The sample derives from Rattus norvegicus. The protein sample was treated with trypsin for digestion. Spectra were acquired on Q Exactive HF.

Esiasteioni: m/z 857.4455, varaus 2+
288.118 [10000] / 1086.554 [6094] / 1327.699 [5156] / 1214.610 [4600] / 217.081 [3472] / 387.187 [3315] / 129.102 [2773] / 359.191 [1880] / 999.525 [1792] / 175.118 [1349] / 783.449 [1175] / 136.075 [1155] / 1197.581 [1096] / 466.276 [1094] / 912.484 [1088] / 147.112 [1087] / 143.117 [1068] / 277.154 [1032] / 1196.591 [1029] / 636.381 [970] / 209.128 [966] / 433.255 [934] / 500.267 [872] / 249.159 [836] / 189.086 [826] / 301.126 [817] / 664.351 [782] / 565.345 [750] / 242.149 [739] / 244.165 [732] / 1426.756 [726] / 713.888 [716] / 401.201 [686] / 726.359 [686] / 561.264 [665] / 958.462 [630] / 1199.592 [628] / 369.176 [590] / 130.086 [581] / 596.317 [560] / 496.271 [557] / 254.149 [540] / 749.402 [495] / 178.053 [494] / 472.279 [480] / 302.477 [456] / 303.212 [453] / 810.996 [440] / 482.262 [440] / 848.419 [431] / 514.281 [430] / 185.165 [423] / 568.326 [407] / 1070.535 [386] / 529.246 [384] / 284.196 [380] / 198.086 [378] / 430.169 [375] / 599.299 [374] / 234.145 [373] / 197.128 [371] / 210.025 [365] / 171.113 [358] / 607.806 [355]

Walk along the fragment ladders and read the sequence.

The neutral mass of the precursor (m/z 857.4455, 2+) is 1712.876 Da.

y ladder (C-terminus first), start = water + proton (19.018):
y1 147.112: +128.094 = K
y2 303.212: +156.100 = R
y3 466.276: +163.064 = Y
y4 565.345: +99.069 = V
y5 636.381: +71.036 = A
y6 783.449: +147.068 = F
y7 912.484: +129.035 = E
y8 999.525: +87.041 = S
y9 1086.554: +87.029 = S
y10 1214.610: +128.056 = Q
y11 1327.699: +113.089 = L/I
y12 1426.756: +99.057 = V
The last y ion falls 287.13 short of MH+, which corresponds to possibly M + R, or T + W

b series, read from the N-terminus, beginning at a proton (1.007):
b2 217.081: +216.074 = possibly D + T, or E + S
b3 288.118: +71.037 = A
b4 387.187: +99.069 = V
b5 500.267: +113.080 = L/I

Result: <216.074>AVLQSSEFAVYRK, incomplete where a mass is shown. Mass does not tell L from I, so L stands for either.

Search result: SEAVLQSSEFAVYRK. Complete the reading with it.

SE weighs 216.075, for the gap of 216.074.
Peptide mass: 1712.873 Da (calculated).

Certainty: 99%
Fragment ions:
m/z 129.102: y1-18
m/z 130.086: y1-17
m/z 136.075: Y immonium
m/z 143.117: internal AV-28
m/z 147.112: y1
m/z 171.113: internal AV
m/z 189.086: a2
m/z 217.081: b2
m/z 242.149: internal LQ
m/z 284.196: internal AVL
m/z 288.118: b3
m/z 303.212: y2
m/z 359.191: a4
m/z 369.176: b4-18
m/z 387.187: b4
m/z 466.276: y3
m/z 482.262: b5-18
m/z 500.267: b5
m/z 565.345: y4
m/z 599.299: y10-17(2+)
m/z 607.806: y10(2+)
m/z 636.381: y5
m/z 664.351: y11(2+)
m/z 713.888: y12(2+)
m/z 749.402: y13(2+)
m/z 783.449: y6
m/z 912.484: y7
m/z 999.525: y8
m/z 1086.554: y9
m/z 1196.591: y10-18
m/z 1197.581: y10-17
m/z 1214.610: y10
m/z 1327.699: y11
m/z 1426.756: y12